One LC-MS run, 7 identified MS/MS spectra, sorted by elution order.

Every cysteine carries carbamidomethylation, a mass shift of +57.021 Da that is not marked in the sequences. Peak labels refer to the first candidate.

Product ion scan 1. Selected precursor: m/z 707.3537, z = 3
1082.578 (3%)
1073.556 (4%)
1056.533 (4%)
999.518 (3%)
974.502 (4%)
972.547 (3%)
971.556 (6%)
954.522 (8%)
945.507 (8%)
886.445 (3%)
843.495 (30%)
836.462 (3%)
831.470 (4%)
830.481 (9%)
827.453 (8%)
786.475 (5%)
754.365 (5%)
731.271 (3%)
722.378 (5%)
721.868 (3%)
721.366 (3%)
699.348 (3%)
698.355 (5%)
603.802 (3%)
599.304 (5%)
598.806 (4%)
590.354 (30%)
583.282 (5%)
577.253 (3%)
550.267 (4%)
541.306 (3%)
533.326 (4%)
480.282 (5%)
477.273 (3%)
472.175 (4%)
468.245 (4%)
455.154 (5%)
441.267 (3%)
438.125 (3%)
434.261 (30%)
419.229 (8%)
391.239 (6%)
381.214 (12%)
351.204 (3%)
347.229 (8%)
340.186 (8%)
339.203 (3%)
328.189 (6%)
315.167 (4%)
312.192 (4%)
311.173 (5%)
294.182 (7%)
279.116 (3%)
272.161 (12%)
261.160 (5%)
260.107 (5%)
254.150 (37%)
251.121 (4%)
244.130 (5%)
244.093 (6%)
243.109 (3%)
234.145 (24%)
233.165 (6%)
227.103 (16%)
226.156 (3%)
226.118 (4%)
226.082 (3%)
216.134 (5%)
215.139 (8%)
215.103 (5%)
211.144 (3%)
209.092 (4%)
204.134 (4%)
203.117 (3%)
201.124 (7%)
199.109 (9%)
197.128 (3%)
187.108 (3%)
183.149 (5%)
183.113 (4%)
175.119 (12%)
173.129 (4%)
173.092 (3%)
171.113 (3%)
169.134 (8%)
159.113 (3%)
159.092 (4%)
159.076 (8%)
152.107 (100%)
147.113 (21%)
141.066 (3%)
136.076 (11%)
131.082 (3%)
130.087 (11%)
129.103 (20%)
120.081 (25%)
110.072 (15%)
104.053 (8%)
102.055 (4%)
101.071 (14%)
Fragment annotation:
147.113 y1
234.145 y2
347.229 y3
434.261 y4
533.326 y5
590.354 y6
786.475 y7
843.495 y8
971.556 y9
721.868 y13++
159.076 b2
272.161 b3
419.229 b4
550.267 b5
129.103 y1-H2O
130.087 y1-NH3
216.134 y2-H2O
954.522 y9-NH3
477.273 y9-H2O++
1082.578 y10-NH3
541.306 y10-H2O++
141.066 b2-H2O
254.150 b3-H2O
131.082 a2
226.118 internal GVS-H2O
244.130 internal GVS
311.173 internal GK(cr)G
472.175 internal QDNN
101.071 imm Q
104.053 imm M
120.081 imm F
Sequences that fit:
1) ASLFMQDNNQQGK(cr)GVSLSK (99%)
Modifications: crotonylation on K13
Precursor error: +1.2 ppm
Order not shown by the fragments: A1-S2, D7-Q10

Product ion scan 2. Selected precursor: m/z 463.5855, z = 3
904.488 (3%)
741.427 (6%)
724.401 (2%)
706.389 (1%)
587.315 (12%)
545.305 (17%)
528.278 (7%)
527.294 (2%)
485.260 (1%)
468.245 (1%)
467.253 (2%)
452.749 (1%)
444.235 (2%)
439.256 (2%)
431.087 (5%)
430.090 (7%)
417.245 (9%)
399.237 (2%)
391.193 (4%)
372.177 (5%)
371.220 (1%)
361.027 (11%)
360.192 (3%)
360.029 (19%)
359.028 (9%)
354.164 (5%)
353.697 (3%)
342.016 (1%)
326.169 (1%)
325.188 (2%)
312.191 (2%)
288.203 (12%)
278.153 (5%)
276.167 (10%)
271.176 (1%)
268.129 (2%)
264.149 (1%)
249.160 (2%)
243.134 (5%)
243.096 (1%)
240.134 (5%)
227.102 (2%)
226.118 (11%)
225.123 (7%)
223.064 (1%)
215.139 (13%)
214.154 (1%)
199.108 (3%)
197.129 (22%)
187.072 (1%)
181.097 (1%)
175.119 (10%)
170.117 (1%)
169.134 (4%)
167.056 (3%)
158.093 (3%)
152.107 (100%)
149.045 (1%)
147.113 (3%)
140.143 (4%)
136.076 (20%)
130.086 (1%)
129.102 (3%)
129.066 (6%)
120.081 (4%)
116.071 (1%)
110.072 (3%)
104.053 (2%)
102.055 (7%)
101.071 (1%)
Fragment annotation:
175.119 y1
288.203 y2
417.245 y3
545.305 y4
741.427 y5
371.220 y5++
904.488 y6
452.749 y6++
243.134 b2
372.177 b3
485.260 b4
158.093 y1-NH3
271.176 y2-NH3
399.237 y3-H2O
527.294 y4-H2O
528.278 y4-NH3
264.149 y4-H2O++
724.401 y5-NH3
444.235 y6-NH3++
225.123 b2-H2O
354.164 b3-H2O
467.253 b4-H2O
102.055 a1
215.139 a2
101.071 imm Q
136.076 imm Y
Sequences that fit:
1) EIEIYK(cr)QELR (99%)
Modifications: crotonylation on K6
Precursor error: -0.0 ppm
Order not shown by the fragments: E1-I2

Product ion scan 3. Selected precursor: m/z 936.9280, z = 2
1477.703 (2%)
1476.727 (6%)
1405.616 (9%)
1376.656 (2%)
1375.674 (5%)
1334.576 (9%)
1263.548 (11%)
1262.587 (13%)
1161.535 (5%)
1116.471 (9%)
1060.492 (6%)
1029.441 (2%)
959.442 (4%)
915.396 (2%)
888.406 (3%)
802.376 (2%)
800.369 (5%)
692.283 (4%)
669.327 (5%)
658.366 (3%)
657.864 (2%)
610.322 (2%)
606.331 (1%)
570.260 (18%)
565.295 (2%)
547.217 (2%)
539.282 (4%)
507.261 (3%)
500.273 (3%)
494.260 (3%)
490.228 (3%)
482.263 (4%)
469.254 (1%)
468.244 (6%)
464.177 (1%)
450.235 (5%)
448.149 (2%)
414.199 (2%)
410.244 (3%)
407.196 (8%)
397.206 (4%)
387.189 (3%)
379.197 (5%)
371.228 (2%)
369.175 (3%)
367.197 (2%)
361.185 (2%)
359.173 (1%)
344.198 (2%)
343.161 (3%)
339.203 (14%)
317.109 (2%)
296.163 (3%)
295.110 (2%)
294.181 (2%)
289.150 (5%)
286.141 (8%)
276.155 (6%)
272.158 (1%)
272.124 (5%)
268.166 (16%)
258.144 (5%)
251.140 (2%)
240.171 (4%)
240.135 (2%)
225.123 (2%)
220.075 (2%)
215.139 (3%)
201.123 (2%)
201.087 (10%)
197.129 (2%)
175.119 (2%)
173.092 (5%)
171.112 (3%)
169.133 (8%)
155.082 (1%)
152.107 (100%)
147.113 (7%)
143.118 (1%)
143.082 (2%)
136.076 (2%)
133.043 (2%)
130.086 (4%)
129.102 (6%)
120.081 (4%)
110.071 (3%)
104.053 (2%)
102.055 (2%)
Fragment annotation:
147.113 y1
276.155 y2
407.196 y3
570.260 y4
669.327 y5
800.369 y6
915.396 y7
1029.441 y8
1116.471 y9
1263.548 y10
1334.576 y11
1405.616 y12
201.087 b2
272.124 b3
468.244 b4
539.282 b5
610.322 b6
129.102 y1-H2O
130.086 y1-NH3
258.144 y2-H2O
450.235 b4-H2O
414.199 b8-NH3++
173.092 a2
317.109 internal SND
339.203 internal AK(cr)A
379.197 internal EAK(cr)-H2O
397.206 internal EAK(cr)
448.149 internal SNDM
464.177 internal FSND
102.055 imm E
104.053 imm M
120.081 imm F
136.076 imm Y
Sequences that fit:
1) AEAK(cr)AAFSNDMVYMEK (99%)
Modifications: crotonylation on K4
Precursor error: -1.0 ppm
Order not shown by the fragments: A1-E2

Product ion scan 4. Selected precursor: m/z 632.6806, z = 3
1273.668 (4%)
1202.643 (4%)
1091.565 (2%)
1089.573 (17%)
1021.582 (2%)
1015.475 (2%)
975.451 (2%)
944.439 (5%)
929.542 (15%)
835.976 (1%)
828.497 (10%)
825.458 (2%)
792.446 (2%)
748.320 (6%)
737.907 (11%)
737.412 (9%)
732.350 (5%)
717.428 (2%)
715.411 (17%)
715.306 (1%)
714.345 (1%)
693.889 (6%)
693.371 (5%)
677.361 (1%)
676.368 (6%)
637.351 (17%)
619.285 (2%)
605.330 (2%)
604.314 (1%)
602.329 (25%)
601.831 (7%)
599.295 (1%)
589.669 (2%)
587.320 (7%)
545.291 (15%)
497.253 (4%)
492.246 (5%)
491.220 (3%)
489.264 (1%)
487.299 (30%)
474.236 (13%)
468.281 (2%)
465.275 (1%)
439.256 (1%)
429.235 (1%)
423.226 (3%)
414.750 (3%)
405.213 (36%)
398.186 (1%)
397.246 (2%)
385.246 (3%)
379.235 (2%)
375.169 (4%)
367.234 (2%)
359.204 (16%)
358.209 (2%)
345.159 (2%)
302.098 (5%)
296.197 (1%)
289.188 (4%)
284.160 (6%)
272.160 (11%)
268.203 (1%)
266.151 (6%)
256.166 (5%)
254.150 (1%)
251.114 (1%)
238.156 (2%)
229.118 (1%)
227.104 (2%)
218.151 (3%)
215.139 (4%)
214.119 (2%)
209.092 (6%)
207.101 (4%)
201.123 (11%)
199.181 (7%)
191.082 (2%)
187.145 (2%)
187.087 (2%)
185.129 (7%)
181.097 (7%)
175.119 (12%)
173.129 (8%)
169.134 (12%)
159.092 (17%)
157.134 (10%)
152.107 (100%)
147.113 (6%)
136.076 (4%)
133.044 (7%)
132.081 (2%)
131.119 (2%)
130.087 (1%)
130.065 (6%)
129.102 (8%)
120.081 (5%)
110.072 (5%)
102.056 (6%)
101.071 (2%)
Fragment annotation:
175.119 y1
359.204 y3
487.299 y4
602.329 y5
715.411 y6
358.209 y6++
828.497 y7
414.750 y7++
929.542 y8
465.275 y8++
1089.573 y9
545.291 y9++
601.831 y10++
637.351 y11++
693.889 y12++
737.412 y13++
589.669 y15+++
227.104 b2
423.226 b3
209.092 b2-H2O
405.213 b3-H2O
492.246 b4-H2O
605.330 b5-H2O
676.368 b6-H2O
102.056 a1
157.134 internal LA-CO
173.129 internal SL-CO
185.129 internal LA
187.145 internal TL-CO
201.123 internal SL
215.139 internal TL
229.118 internal LD
254.150 internal SLA-H2O
256.166 internal K(cr)S-CO
266.151 internal K(cr)S-H2O
272.160 internal SLA
284.160 internal K(cr)S
345.159 internal AIC
375.169 internal ICT
379.235 internal K(cr)SL-H2O
385.246 internal SLAI
397.246 internal K(cr)SL
468.281 internal K(cr)SLA
133.044 imm C(cam)
737.907 y13++ isotope
Sequences that fit:
1) EPK(cr)SLAICTLLDKPSR (99%)
Modifications: crotonylation on K3
Precursor error: +0.7 ppm
Order not shown by the fragments: P14-S15

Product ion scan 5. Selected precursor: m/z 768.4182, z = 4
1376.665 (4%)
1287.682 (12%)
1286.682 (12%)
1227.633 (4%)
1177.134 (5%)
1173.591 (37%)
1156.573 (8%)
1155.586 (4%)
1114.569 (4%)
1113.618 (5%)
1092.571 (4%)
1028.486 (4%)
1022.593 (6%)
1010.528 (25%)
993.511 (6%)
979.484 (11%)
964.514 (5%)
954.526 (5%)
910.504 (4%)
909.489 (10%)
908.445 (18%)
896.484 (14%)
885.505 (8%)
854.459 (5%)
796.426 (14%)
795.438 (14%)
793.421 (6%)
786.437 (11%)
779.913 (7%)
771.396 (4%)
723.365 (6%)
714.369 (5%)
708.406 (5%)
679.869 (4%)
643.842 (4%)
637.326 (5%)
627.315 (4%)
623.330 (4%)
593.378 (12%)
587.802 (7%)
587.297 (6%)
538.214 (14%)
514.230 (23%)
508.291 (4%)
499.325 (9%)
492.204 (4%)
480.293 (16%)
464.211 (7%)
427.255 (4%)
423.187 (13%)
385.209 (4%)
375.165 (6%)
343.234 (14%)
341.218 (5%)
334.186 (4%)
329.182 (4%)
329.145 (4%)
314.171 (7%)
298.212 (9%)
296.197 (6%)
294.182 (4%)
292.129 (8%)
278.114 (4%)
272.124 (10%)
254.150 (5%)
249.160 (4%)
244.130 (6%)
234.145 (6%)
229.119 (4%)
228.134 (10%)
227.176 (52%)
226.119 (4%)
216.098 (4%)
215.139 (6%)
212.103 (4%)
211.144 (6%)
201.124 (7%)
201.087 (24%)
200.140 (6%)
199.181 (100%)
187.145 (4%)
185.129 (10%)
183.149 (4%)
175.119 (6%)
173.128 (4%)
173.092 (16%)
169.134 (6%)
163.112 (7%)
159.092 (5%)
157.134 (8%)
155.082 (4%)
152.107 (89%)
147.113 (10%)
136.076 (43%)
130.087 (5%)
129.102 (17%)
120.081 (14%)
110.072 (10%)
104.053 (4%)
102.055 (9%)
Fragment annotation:
147.113 y1
343.234 y2
480.293 y3
593.378 y4
708.406 y5
795.438 y6
896.484 y7
1010.528 y8
1173.591 y9
587.297 y9++
1286.682 y10
643.842 y10++
1177.134 y20++
227.176 b2
298.212 b3
427.255 b4
129.102 y1-H2O
130.087 y1-NH3
1155.586 y9-H2O
1156.573 y9-NH3
714.369 b14-NH3++
1287.682 b24-NH3++
199.181 a2
155.082 internal TA-H2O
157.134 internal LA-CO
173.092 internal TA
183.149 internal PL-CO
185.129 internal LA
187.145 internal LT-CO
200.140 internal IN-CO
201.087 internal AE
201.124 internal DL-CO
211.144 internal PL
215.139 internal LT
216.098 internal NT
228.134 internal IN
229.119 internal DL
244.130 internal DK
272.124 internal AEA
278.114 internal YN
292.129 internal AGY
314.171 internal LAE
329.145 internal AEAG
329.182 internal TIN
334.186 internal HK(cr)
341.218 internal INL
385.209 internal LAEA
102.055 imm E
110.072 imm H
136.076 imm Y
587.802 y9++ isotope
Sequences that fit:
1) LLAEAGYTADKPLTINLLYNTSDLHK(cr)K (99%)
Modifications: crotonylation on K26
Precursor error: +1.6 ppm
Order not shown by the fragments: A5-Y7, T8-L17

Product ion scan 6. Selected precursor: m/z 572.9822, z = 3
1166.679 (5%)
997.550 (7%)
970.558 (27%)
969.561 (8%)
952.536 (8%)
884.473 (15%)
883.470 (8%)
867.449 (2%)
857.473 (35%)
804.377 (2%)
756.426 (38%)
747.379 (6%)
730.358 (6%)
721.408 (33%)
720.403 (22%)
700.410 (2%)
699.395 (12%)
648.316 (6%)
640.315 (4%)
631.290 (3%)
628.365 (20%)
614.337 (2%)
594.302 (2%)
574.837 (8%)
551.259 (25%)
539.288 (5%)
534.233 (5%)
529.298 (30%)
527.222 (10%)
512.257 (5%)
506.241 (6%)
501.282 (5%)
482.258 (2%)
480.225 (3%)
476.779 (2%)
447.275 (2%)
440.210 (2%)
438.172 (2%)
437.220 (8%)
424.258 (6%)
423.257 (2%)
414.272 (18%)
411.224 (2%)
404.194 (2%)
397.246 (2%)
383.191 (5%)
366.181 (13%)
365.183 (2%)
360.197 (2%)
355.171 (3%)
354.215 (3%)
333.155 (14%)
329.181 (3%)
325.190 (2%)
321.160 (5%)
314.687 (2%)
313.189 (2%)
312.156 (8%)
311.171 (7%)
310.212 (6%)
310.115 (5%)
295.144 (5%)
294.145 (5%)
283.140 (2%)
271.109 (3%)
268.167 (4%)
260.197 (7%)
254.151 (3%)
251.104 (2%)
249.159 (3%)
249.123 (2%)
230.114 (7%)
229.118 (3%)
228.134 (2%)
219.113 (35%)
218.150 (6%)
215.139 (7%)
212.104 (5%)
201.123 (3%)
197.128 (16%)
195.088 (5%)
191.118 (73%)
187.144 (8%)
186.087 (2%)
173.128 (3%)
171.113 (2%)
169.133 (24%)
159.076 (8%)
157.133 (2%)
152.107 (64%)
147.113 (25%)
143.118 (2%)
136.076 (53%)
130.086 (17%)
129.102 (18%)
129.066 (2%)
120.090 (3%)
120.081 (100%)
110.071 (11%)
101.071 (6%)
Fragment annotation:
147.113 y1
218.150 y2
414.272 y3
529.298 y4
628.365 y5
314.687 y5++
756.426 y7
857.473 y8
970.558 y9
1166.679 y11
219.113 b2
366.181 b3
437.220 b4
551.259 b5
648.316 b6
747.379 b7
129.102 y1-H2O
130.086 y1-NH3
201.123 y2-NH3
397.246 y3-NH3
476.779 y9-H2O++
574.837 y11-H2O++
534.233 b5-NH3
631.290 b6-NH3
730.358 b7-NH3
191.118 a2
101.071 internal GA-CO
129.066 internal GA
143.118 internal AV-CO
159.076 internal TG
169.133 internal PV-CO
171.113 internal AV
186.087 internal AN
187.144 internal LT-CO
197.128 internal PV
212.104 internal NP
215.139 internal LT
228.134 internal GAV
230.114 internal TGA
268.167 internal K(cr)A
283.140 internal ANP
295.144 internal FF
310.212 internal PVL
311.171 internal NPV
312.156 internal DK(cr)
329.181 internal TGAV
333.155 internal FAN
383.191 internal DK(cr)A
411.224 internal VDK(cr)
424.258 internal NPVL
480.225 internal FFAN
482.258 internal AVDK(cr)
120.081 imm F
Sequences that fit:
1) AFFANPVLTGAVDK(cr)AK (99%)
Modifications: crotonylation on K14
Precursor error: +0.1 ppm
Order not shown by the fragments: A1-F2, G10-A11

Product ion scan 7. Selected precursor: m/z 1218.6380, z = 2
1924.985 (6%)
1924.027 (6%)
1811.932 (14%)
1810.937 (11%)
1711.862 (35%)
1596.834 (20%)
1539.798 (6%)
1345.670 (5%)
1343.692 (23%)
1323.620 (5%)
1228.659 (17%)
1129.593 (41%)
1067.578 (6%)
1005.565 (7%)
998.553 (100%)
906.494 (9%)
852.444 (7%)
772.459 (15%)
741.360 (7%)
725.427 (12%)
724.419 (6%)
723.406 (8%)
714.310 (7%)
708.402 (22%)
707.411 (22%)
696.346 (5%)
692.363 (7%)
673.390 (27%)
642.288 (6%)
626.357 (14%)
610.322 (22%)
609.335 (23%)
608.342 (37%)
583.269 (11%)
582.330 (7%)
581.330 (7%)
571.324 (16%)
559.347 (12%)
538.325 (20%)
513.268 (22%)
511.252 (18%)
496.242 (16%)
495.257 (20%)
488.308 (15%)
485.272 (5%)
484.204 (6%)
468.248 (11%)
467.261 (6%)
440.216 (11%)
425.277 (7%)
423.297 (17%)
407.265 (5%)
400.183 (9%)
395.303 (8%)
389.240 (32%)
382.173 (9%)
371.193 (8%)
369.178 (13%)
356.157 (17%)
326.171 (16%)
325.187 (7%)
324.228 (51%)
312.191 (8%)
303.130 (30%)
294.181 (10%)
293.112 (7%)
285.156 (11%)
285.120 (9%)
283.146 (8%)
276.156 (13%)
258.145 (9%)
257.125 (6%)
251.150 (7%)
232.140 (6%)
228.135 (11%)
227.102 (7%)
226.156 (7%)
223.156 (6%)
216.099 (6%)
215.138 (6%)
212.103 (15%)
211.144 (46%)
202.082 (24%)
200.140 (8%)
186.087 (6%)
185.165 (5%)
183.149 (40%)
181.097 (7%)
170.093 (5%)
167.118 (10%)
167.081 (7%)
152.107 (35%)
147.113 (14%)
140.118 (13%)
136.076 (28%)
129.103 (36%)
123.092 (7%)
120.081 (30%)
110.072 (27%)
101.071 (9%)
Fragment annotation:
147.113 y1
276.156 y2
389.240 y3
488.308 y4
559.347 y5
673.390 y6
772.459 y7
998.553 y9
1129.593 y10
1228.659 y11
1343.692 y12
1539.798 y13
1596.834 y14
1711.862 y15
1810.937 y16
1924.027 y17
1067.578 y19++
202.082 b2
303.130 b3
400.183 b4
513.268 b5
626.357 b6
725.427 b7
129.103 y1-H2O
258.145 y2-H2O
285.120 b3-H2O
382.173 b4-H2O
495.257 b5-H2O
496.242 b5-NH3
608.342 b6-H2O
707.411 b7-H2O
485.272 a5
183.149 internal PI-CO
186.087 internal NA
211.144 internal PI
216.099 internal NT
227.102 internal PE
285.156 internal VNA
294.181 internal TPI-H2O
312.191 internal TPI
324.228 internal PIL
326.171 internal PEV
369.178 internal DGK(cr)
423.297 internal PILV
425.277 internal TPIL
440.216 internal PEVN
468.248 internal VDGK(cr)
484.204 internal DGK(cr)D
511.252 internal PEVNA
538.325 internal PILVD
610.322 internal PEVNAV
1811.932 y16 isotope
Sequences that fit:
1) SNTPILVDGK(cr)DVMPEVNAVLEK (99%)
Modifications: crotonylation on K10
Precursor error: -0.1 ppm
Order not shown by the fragments: S1-N2, P14-E15

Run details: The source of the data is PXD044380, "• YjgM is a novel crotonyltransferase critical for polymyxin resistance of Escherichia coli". Species of origin: Escherichia coli. Digestion was done with trypsin. Precursors were fragmented using HCD; instrument: Q Exactive.